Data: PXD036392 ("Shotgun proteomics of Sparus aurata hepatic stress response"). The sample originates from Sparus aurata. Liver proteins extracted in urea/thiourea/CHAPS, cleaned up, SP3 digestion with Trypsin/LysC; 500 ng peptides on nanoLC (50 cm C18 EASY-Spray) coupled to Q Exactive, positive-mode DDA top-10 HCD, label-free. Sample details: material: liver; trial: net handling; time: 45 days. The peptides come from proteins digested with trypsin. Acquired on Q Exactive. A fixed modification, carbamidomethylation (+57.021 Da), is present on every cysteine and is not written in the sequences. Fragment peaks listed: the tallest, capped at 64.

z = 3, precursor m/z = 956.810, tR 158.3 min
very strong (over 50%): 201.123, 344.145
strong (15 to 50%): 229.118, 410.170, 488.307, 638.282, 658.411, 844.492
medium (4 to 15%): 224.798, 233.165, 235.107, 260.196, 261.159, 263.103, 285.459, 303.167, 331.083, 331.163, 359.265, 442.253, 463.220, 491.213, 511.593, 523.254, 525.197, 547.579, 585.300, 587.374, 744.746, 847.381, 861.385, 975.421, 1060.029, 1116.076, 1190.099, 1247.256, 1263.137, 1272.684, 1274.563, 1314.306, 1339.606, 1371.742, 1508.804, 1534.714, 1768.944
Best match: DIDFFIAEFFDHVEEAVWAVEVLK - 0.99
Molecular formula: C138H194N28O39
Theoretical neutral mass: 2867.4058 Da
Matched intensity: 74%
Bond coverage: 13 of 23
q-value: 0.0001
Precursor neutral mass: 2867.408 Da
Peak annotations:
mz,ion
201.123,a2
229.118,b2
233.165,FI-CO internal
235.107,DF-CO internal
260.196,y2
261.159,FI internal
263.103,DF internal
344.145,b3
359.265,y3
410.170,DFF internal
463.220,a4
488.307,y4
491.213,b4
523.254,IDFF internal
587.374,y5
638.282,b5
658.411,y6
844.492,y7
1116.076,y19²⁺
1263.137,y21²⁺
1272.684,y11
1371.742,y12
1508.804,y13